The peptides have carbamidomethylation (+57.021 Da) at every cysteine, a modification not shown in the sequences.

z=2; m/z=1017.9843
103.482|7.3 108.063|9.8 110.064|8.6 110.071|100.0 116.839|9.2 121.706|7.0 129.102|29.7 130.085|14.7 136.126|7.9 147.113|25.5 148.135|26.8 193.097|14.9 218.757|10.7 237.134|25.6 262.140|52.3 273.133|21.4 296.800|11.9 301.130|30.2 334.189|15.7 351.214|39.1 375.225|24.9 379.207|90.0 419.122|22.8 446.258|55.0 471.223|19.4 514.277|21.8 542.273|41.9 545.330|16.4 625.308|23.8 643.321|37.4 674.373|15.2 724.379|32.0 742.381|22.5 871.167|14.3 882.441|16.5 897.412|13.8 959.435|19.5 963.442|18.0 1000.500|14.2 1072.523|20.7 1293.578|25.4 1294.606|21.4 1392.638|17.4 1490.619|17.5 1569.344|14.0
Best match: AAVHYTVGCLCEEVALDK - 99%
Modifications: only the fixed ones
Monoisotopic mass: 2033.9550 Da
Bond coverage: 13 of 17
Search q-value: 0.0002
Precursor neutral mass: 2033.954 Da
Order not fixed by the main ion series: A1-V3, G8-C9, C11-E12
Annotated peaks: 110.07 = Imm-H, 129.10 = y1-H2O, 130.09 = y1-NH3, 147.11 = y1, 237.13 = int. VH, 262.14 = y2, 273.13 = int. HY-CO, 301.13 = int. HY, 351.21 = a4, 375.23 = y3, 379.21 = b4, 419.12 = int. CEE, 446.26 = y4, 471.22 = b9-H2O++, 514.28 = a5, 542.27 = b5, 545.33 = y5, 625.31 = b6-H2O, 643.32 = b6, 674.37 = y6, 724.38 = b7-H2O, 742.38 = b7, 897.41 = y15++, 959.44 = b9, 963.44 = y8, 1072.52 = b10, 1293.58 = y11, 1392.64 = y12, 1490.62 = b13

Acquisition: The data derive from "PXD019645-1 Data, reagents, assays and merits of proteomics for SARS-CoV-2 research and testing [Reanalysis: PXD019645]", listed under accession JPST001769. Proteins were subjected to digestion with trypsin. The peptides were measured on Orbitrap Fusion Lumos.